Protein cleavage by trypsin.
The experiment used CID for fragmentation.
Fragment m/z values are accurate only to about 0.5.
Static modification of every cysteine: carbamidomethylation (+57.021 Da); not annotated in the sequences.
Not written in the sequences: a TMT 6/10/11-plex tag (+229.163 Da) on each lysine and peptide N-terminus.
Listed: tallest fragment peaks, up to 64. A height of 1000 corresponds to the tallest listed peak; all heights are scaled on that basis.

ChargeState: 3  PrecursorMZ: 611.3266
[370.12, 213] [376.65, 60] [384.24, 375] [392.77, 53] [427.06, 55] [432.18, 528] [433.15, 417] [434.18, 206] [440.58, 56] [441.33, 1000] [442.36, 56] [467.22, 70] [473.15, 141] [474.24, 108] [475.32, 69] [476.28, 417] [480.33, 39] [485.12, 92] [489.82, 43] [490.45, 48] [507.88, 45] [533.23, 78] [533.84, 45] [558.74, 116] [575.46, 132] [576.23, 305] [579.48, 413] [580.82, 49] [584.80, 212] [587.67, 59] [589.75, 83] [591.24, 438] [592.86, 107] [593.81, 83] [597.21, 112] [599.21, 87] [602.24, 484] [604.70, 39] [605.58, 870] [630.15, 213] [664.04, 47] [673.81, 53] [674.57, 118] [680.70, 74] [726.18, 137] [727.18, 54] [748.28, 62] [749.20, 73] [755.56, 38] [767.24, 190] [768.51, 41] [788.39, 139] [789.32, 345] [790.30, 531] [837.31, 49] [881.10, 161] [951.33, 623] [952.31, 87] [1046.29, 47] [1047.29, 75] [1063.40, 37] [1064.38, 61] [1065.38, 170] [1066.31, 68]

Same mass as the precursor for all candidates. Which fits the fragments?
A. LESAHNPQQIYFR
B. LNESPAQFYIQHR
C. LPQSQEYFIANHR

LESAHNPQQIYFR (A). Series b and y, matched ions: 16 for A, 3 for B and 2 for C.

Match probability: 99%
Assignments: 384.24 (b5 2+); 432.18 (b6-H2O 2+); 441.33 (b6 2+); 476.28 (y7 2+); 485.12 (y3); 489.82 (b7 2+); 533.23 (y8 2+); 602.24 (y9 2+ or a4); 630.15 (b4); 674.57 (b10 2+); 680.70 (y11 2+); 726.18 (y5); 727.18 (y5 isotope); 749.20 (b5-H2O); 767.24 (b5); 951.33 (y7); 952.31 (y7 isotope); 1065.38 (y8); 1066.31 (y8 isotope)